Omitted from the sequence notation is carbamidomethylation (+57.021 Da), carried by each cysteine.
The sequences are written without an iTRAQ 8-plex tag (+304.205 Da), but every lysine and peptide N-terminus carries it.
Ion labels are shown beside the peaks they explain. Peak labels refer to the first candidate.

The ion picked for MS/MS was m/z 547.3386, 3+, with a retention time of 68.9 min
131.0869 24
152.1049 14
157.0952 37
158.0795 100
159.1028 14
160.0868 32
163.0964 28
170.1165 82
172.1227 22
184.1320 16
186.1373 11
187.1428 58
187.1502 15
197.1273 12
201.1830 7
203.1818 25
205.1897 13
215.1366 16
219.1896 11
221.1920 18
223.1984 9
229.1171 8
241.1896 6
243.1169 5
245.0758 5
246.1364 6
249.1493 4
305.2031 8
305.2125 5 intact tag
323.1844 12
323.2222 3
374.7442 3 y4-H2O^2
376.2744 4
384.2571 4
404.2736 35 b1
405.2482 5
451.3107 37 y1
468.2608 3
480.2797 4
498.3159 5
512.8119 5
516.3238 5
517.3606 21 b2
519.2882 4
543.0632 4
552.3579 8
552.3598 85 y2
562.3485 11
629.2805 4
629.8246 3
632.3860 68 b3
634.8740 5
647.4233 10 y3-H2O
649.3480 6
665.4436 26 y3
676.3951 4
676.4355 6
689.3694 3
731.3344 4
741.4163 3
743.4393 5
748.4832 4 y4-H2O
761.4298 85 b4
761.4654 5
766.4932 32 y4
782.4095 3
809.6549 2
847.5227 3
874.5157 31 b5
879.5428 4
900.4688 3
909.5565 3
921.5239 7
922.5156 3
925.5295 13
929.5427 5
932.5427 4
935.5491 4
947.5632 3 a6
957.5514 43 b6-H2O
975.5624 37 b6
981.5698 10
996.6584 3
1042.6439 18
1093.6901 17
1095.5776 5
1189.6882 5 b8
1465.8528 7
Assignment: VLDELTLTK
How sure: 0.99
Mods: only the fixed ones
Theoretical neutral mass: 1639.0017 Da
Share of listed intensity explained: 38%
Bond coverage: 8 of 8
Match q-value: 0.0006

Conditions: Taxonomy: Mus musculus. The proteins had been digested by trypsin. Instrument of acquisition: 5800 TOF/TOF.